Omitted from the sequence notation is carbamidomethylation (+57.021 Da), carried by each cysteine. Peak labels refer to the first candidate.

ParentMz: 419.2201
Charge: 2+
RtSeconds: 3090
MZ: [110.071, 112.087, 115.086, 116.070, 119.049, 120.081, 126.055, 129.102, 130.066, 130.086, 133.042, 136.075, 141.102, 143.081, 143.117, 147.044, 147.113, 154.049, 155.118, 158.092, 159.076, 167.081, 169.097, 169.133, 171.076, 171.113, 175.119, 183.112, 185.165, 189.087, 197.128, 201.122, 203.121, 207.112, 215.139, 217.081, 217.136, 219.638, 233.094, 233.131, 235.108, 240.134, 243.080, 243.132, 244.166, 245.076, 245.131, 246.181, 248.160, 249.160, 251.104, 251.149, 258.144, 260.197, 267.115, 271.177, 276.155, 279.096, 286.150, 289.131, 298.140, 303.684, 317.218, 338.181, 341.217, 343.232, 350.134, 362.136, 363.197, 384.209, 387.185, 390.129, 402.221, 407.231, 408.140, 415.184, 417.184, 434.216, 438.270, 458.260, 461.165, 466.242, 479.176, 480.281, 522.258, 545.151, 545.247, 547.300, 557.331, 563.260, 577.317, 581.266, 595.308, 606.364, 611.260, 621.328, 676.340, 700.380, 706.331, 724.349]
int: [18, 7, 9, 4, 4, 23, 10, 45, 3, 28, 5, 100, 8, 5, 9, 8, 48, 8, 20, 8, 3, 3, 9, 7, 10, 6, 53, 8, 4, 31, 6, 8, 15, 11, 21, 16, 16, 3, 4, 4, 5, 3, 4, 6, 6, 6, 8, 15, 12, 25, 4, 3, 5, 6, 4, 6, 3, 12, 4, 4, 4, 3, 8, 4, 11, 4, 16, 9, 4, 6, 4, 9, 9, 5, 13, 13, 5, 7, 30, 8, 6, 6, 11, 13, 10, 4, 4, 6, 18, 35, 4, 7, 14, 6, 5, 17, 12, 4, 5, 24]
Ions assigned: 147.11 (y(1) +K), 246.18 (y(2) +V), 317.22 (y(3) +A), 480.28 (y(4) +Y), 595.31 (y(5) +D), 724.35 (y(6) +E), 243.13 (b(2) +IE), 129.10 (y(1)-H2O), 130.09 (y(1)-NH3), 215.14 (a(2)), 350.13 (int. DYA), 390.13 (int. EDY-H2O), 408.14 (int. EDY), 479.18 (int. EDYA), 136.08 (imm. Y)
Proposed sequence: IEDYAVK - 0.99
Mods: none
Elemental formula: C38H60N8O13
Calculated monoisotopic mass: 836.4280 Da
Mass error: -2.8 ppm
Intensity explained: 33%
Backbone bonds with an ion: 6 of 6
Protein: Tumor necrosis factor receptor superfamily member 10B (Tnfrsf10b, Q9QZM4)
Residues: 352-358
Taxon: Mus musculus
Precursor neutral mass: 836.426 Da

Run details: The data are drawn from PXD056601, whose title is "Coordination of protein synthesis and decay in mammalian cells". The sample comes from Mus musculus. The study asks how changes in global protein synthesis rates alter protein degradation and dilution rates in mammalian cells. It combines live-cell imaging and modelling with label-free proteomics of mouse fibroblasts (NIH/3T3) and mouse embryonic stem cells (CGR8) treated with cycloheximide or DMSO vehicle. The digesting enzyme was trypsin. The instrument was Orbitrap Exploris 480, and the fragmentation method was HCD.